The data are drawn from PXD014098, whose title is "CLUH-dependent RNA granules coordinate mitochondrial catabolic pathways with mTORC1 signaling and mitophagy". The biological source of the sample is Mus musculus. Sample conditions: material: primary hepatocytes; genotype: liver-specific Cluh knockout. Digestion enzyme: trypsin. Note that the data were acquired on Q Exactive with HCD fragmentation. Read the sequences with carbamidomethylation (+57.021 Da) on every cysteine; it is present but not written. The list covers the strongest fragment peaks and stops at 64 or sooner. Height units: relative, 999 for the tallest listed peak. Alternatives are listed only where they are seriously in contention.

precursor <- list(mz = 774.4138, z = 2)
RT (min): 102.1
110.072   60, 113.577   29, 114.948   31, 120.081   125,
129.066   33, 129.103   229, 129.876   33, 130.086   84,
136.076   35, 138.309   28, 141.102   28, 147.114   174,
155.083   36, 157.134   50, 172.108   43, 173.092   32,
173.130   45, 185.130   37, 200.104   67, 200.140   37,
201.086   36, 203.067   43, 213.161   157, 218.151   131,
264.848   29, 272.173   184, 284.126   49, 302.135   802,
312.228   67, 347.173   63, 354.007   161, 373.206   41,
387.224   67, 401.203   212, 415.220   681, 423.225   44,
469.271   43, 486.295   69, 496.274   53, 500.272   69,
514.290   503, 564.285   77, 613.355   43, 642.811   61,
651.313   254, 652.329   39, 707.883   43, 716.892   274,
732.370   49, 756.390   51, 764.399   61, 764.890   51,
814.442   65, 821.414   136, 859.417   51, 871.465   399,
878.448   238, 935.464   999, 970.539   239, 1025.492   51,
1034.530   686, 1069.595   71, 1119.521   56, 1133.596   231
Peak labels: y1-H2O = 129.103; y1-NH3 = 130.086; y1 = 147.114; y2-H2O = 200.140; b2 = 203.067; internal VI = 213.161; y2 = 218.151; b3-H2O = 284.126; b3 = 302.135; internal VIV = 312.228; a4 = 387.224; b4 = 415.220; a5 = 486.295; b5-H2O = 496.274; b5 = 514.290; y6 = 564.285; b6 = 613.355; y7 = 651.313; y8 = 764.399; y10-CH4SO = 814.442; y9 = 821.414; y11-CH4SO = 871.465; y10 = 878.448; y11 = 935.464; y12-CH4SO = 970.539; y12 = 1034.530; y13 = 1133.596
Potential peptides:
1. SDVIVVGGGISGM(+15.99)AAAK [90%]
Modified residues: oxidation on M13 | Elemental formula: C65H114N18O23S | Monoisotopic mass: 1546.8025 Da | Matched intensity: 73% | Backbone bonds with an ion: 12 of 16 | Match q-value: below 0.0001 | Precursor neutral mass: 1546.813 Da | Order taken from the database: S1-D2, G12-A15